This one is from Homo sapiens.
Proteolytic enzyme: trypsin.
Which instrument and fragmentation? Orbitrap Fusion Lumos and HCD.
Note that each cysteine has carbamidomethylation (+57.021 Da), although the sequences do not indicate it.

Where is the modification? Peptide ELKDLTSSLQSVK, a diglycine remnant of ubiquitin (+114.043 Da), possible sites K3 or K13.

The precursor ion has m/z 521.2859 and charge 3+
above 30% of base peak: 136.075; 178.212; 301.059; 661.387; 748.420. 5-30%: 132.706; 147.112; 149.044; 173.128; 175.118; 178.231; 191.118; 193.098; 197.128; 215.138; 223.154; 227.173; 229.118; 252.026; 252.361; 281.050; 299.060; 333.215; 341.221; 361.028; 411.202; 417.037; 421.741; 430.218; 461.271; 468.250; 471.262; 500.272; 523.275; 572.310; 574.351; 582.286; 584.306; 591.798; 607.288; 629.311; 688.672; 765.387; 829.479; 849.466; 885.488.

Localized to K3: ELK(+114.04)DLTSSLQSVK. The fragment evidence, y6 at 661.387, y7 at 748.420 and y8 at 849.466, agrees with K3 but not with K13.

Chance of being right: 99%
Assigned peaks:
ion	m/z
y1	147.112
a2	215.138
y3	333.215
y4	461.271
b3-NH3	468.250
y5	574.351
b4-H2O	582.286
y6	661.387
y7	748.420
y8	849.466